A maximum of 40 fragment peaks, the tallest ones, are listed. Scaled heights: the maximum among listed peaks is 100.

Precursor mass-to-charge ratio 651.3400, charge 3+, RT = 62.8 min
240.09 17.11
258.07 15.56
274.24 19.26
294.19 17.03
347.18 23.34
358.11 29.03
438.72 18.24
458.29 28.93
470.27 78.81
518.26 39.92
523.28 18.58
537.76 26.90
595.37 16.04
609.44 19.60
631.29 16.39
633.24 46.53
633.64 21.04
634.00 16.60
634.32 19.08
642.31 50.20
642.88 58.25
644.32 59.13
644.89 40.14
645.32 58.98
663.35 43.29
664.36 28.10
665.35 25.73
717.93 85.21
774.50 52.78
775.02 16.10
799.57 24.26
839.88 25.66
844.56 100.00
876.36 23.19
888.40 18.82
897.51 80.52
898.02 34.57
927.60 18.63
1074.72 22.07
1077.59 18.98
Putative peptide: ASDMLFGSSEKPSVQLKK
P(correct): 90%
Modifications: none | Formula: C85H142N22O28S | Monoisotopic mass: 1951.0085 Da | Explained intensity: 30% | Cleavages seen: 7 of 17 | Measured neutral mass: 1950.998 Da | Order taken from the database: A1-S2, G7-E10, P12-K18
Peak labels:
240.09 17.11 = ?
258.07 15.56 = ?
274.24 19.26 = b3
294.19 17.03 = ?
347.18 23.34 = ?
358.11 29.03 = ?
438.72 18.24 = ?
458.29 28.93 = ?
470.27 78.81 = ?
518.26 39.92 = b5
523.28 18.58 = ?
537.76 26.90 = ?
595.37 16.04 = ?
609.44 19.60 = ?
631.29 16.39 = ?
633.24 46.53 = ?
633.64 21.04 = ?
634.00 16.60 = ?
634.32 19.08 = ?
642.31 50.20 = ?
642.88 58.25 = ?
644.32 59.13 = y12++
644.89 40.14 = ?
645.32 58.98 = ?
663.35 43.29 = ?
664.36 28.10 = ?
665.35 25.73 = ?
717.93 85.21 = y13++
774.50 52.78 = y14++
775.02 16.10 = ?
799.57 24.26 = y7
839.88 25.66 = y15++ or b16++
844.56 100.00 = ?
876.36 23.19 = ?
888.40 18.82 = ?
897.51 80.52 = y16++
898.02 34.57 = ?
927.60 18.63 = y8
1074.72 22.07 = ?
1077.59 18.98 = ?

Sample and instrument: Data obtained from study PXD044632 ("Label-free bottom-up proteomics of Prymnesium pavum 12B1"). Sampled organism(s): Prymnesium parvum. Sample details: strain: 12B1; material: lyophilized cell pellet; extract: tryptic peptides (urea/SDS lysate). The protease here was trypsin. The measurements used Orbitrap Fusion as the mass spectrometer and CID for fragmentation. Fragments were measured at unit resolution, so match them within 0.5 m/z.